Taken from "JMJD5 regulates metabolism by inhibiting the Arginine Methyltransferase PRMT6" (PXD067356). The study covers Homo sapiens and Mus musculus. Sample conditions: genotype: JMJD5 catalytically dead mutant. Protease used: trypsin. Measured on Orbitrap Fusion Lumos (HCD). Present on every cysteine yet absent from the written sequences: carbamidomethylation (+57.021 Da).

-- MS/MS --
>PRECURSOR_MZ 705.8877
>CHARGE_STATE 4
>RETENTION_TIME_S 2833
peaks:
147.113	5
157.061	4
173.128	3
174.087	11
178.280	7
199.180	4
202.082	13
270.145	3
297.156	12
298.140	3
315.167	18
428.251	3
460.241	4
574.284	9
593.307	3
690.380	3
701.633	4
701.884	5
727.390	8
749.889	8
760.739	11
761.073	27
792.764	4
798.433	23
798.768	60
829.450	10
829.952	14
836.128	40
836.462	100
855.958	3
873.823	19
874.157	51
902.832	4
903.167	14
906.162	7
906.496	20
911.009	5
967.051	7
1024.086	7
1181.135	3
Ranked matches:
1. NSIILTYRTTPGTLARFLIDNPSEK [90%]
Mods: none; Formula: C126H206N34O39; Calculated monoisotopic mass: 2819.5181 Da; Precursor mass error: +1.3 ppm; Share of listed intensity explained: 80%; Protein: Cleavage and polyadenylation specificity factor subunit 2 (CPSF2, Q9P2I0); Precursor neutral mass: 2819.522 Da
Interpreted peaks: 147.113 [y1], 174.087 [a2], 202.082 [b2], 297.156 [b3-H2O], 298.140 [b3-NH3], 315.167 [b3], 428.251 [b4], 460.241 [y4], 574.284 [y5], 701.633 [precursor-NH3++++], 701.884 [y12++], 760.739 [y20+++], 761.073 [y20+++ isotope], 798.433 [y21+++], 798.768 [y21+++ isotope], 829.450 [y15++], 829.952 [y15++ isotope], 836.128 [y22+++], 836.462 [y22+++ isotope], 873.823 [y23+++], 874.157 [y23+++ isotope], 902.832 [y24+++]